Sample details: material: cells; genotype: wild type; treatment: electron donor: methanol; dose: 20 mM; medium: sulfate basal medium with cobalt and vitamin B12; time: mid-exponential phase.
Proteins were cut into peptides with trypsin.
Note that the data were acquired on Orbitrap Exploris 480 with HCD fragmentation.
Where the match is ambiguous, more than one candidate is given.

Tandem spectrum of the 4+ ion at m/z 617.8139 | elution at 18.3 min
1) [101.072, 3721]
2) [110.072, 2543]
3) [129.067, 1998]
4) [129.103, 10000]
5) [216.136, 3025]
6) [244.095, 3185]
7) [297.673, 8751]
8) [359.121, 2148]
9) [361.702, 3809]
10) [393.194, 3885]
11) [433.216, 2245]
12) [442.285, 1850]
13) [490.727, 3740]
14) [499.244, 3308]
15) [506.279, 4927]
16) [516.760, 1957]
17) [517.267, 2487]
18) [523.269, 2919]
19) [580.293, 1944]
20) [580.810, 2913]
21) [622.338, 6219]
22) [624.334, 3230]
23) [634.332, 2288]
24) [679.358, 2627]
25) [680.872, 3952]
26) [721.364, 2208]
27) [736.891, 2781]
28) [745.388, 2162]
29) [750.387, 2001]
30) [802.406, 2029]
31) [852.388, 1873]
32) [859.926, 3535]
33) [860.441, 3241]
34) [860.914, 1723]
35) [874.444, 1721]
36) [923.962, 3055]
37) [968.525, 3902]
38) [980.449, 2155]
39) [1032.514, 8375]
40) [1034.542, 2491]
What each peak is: 393.19 y(3) +AM(+15.99)R, 506.28 y(4) +L, 634.33 y(5) +Q, 721.36 y(6) +S, 1032.51 y(9) +PDV, 516.76 y(9)++, 580.81 y(10)++ +K, 624.33 y(11)++ +S, 680.87 y(12)++ +I, 802.41 y(14)++ +DQ, 859.93 y(15)++ +D, 923.96 y(17)++ +GA, 523.27 b(5), 622.34 b(6) +V, 679.36 b(7) +G, 750.39 b(8) +A, 433.22 b(9)++ +D, 980.45 b(10) +D, 490.73 b(10)++, 874.44 b(17)++, 968.53 y(9)-CH4SO, 129.07 internal-GA, 216.14 internal-SK, 244.10 internal-DQ, 359.12 internal-DDQ, 101.07 Q immonium, 110.07 H immonium
Proposed peptide: HKGEAVGADDQISKPDVSQLAM(+15.99)R (99%)
PTMs: oxidation on M22
Molecular formula: C102H170N32O37S
Precursor mass error: +5.6 ppm
From protein: Chemotaxis protein CheV (C3Y92_12325, A0A4P6HLS9)
Protein positions: 292-314